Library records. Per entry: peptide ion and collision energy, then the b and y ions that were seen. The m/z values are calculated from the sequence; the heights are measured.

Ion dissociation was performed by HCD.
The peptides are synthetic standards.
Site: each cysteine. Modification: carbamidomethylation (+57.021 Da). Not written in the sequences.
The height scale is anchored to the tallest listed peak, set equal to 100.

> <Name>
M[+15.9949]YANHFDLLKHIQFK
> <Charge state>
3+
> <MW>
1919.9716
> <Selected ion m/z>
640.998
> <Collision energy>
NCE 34
147.1128,60 [y1];
294.1812,88 [y2];
311.1060,32 [b2];
336.6950,41 [y5²⁺];
382.1431,34 [b3];
400.7425,6 [y6²⁺];
422.2398,38 [y3];
448.1738,8 [b7²⁺];
457.2845,9 [y7²⁺];
496.1860,6 [b4];
513.8266,21 [y8²⁺];
535.3239,48 [y4];
633.2449,7 [b5];
644.8743,28 [y10²⁺];
672.3828,100 [y5];
713.4037,42 [y11²⁺];
770.4252,31 [y12²⁺];
800.4777,58 [y6];
805.9437,57 [y13²⁺];
887.4754,11 [y14²⁺];
895.3403,17 [b7];
913.5618,17 [y7];
1008.4244,19 [b8];
1026.6459,9 [y8];
1141.6729,28 [y9];
1288.7412,20 [y10]

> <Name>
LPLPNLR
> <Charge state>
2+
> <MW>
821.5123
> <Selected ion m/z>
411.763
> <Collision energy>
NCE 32
175.1190,4 [y1];
211.1441,22 [b2];
250.1530,7 [y4²⁺];
306.6950,1 [y5²⁺];
355.2214,8 [y6²⁺];
402.2459,2 [y3];
499.2987,100 [y4];
612.3828,23 [y5];
709.4355,24 [y6]

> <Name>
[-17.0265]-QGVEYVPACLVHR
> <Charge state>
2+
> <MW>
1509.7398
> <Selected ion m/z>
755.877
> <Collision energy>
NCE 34
175.1190,7 [y1];
268.1292,18 [b3];
312.1779,4 [y2];
397.1718,51 [b4];
411.2463,3 [y3];
426.7291,11 [y7²⁺];
476.2633,1 [y8²⁺];
524.3303,2 [y4];
560.2351,7 [b5];
684.3610,4 [y5];
755.3981,5 [y6];
852.4509,100 [y7];
951.5193,12 [y8];
1114.5826,5 [y9]

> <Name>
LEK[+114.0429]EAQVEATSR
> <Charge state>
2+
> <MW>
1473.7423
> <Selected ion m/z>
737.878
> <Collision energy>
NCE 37
175.1190,12 [y1];
243.1339,5 [b2];
262.1510,9 [y2];
363.1987,9 [y3];
434.2358,35 [y4];
485.2718,22 [b3];
563.2784,35 [y5];
614.3144,5 [b4];
616.8151,5 [y10²⁺];
662.3468,33 [y6];
790.4053,45 [y7];
861.4424,100 [y8];
990.4850,88 [y9];
1232.6229,26 [y10];
1361.6655,6 [y11]

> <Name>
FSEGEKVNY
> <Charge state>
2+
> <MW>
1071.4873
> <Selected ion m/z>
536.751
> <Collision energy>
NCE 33
182.0812,75 [y1];
235.1077,100 [b2];
296.1241,29 [y2];
364.1503,4 [b3];
389.1925,4 [b7²⁺];
395.1925,5 [y3];
421.1718,5 [b4];
446.2140,1 [b8²⁺];
523.2875,44 [y4];
550.2144,11 [b5];
652.3301,13 [y5];
678.3093,7 [b6];
709.3515,78 [y6];
777.3777,20 [b7];
838.3941,50 [y7];
891.4207,16 [b8];
925.4261,64 [y8]

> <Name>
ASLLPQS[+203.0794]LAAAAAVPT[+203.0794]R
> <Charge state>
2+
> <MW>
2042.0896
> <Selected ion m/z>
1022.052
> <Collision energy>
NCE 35
159.0764,7 [b2];
175.1190,17 [y1];
272.1605,100 [b3];
385.2445,20 [b4];
610.3559,5 [b6];
781.4070,14 [y12²⁺]

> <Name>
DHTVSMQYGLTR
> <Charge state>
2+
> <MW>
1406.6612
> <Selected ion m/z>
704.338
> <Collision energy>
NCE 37
175.1190,53 [y1];
253.0931,100 [b2];
276.1666,3 [y2];
354.1408,21 [b3];
446.2722,6 [y4];
453.2092,5 [b4];
609.3355,7 [y5];
737.3940,7 [y6];
868.4346,9 [y7];
955.4666,42 [y8];
1054.5350,28 [y9];
1155.5826,27 [y10]

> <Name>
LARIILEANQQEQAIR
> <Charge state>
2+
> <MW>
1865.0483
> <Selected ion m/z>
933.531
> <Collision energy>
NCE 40
175.1190,100 [y1];
185.1284,45 [b2];
288.2030,13 [y2];
341.2296,62 [b3];
359.2401,17 [y3];
454.3136,13 [b4];
487.2987,38 [y4];
561.8351,8 [b10²⁺];
567.3977,25 [b5];
616.3413,13 [y5];
680.4818,20 [b6];
744.3999,13 [y6];
809.5244,54 [b7];
872.4584,11 [y7];
880.5615,24 [b8];
986.5014,11 [y8];
994.6044,31 [b9];
1057.5385,62 [y9];
1122.6630,23 [b10];
1186.5811,37 [y10];
1299.6652,59 [y11];
1379.7642,25 [b12];
1412.7493,42 [y12];
1525.8333,31 [y13]

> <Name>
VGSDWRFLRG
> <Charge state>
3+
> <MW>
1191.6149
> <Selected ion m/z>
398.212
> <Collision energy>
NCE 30
157.0972,3 [b2];
232.1404,1 [y2];
345.2245,1 [y3];
417.7403,71 [y6²⁺];
475.2538,2 [y7²⁺];
492.2929,5 [y4];
518.7698,14 [y8²⁺];
547.2805,100 [y9²⁺]

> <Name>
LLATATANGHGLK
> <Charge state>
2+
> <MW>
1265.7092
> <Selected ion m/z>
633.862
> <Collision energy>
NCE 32
147.1128,10 [y1];
227.1754,91 [b2];
298.2125,22 [b3];
317.2183,12 [y3];
399.2169,5 [y8²⁺];
399.2602,7 [b4];
434.7354,9 [y9²⁺];
454.2773,8 [y4];
470.2973,3 [b5];
485.2592,14 [y10²⁺];
504.2671,1 [b11²⁺];
511.2987,11 [y5];
520.7778,26 [y11²⁺];
577.3198,11 [y12²⁺];
625.3416,26 [y6];
696.3787,31 [y7];
797.4265,71 [y8];
868.4636,58 [y9];
950.5054,2 [b10];
969.5112,62 [y10];
1007.5269,1 [b11];
1040.5483,100 [y11];
1153.6324,4 [y12]

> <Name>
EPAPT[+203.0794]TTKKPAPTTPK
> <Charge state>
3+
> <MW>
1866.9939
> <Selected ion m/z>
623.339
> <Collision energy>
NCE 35
147.1128,24 [y1];
244.1656,100 [y2];
345.2133,15 [y3];
543.3137,31 [y5];
585.3481,9 [y11²⁺];
711.4036,70 [y7];
839.4985,24 [y8];
967.5935,17 [y9];
1068.6411,20 [y10];
1169.6888,11 [y11]

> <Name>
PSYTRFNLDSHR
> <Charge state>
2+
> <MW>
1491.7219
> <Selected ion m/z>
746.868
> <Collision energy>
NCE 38
175.1190,82 [y1];
185.0921,20 [b2];
312.1779,10 [y2];
348.1554,5 [b3];
399.2099,100 [y3];
449.2031,3 [b4];
514.2368,9 [y4];
605.3042,7 [b5];
627.3209,6 [y5];
741.3638,12 [y6];
866.4155,6 [b7];
888.4323,24 [y7];
979.4996,4 [b8];
1094.5265,84 [b9];
1181.5586,13 [b10];
1318.6174,15 [b11]

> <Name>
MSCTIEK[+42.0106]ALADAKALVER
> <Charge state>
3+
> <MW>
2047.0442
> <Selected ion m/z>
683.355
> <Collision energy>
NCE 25
175.1190,3 [y1];
219.0798,28 [b2];
379.1104,10 [b3];
393.7452,8 [y7²⁺];
403.2299,1 [y3];
451.2587,6 [y8²⁺];
480.1581,11 [b4];
486.7773,13 [y9²⁺];
516.3140,3 [y4];
543.3193,8 [y10²⁺];
578.8379,19 [y11²⁺];
587.3511,9 [y5];
593.2422,7 [b5];
663.8906,29 [y12²⁺];
715.4461,2 [y6];
728.4119,94 [y13²⁺];
784.9540,71 [y14²⁺];
786.4832,6 [y7];
835.4778,100 [y15²⁺];
901.5101,7 [y8];
915.4931,89 [y16²⁺];
959.0092,85 [y17²⁺];
972.5472,9 [y9];
1085.6313,3 [y10];
1156.6685,7 [y11]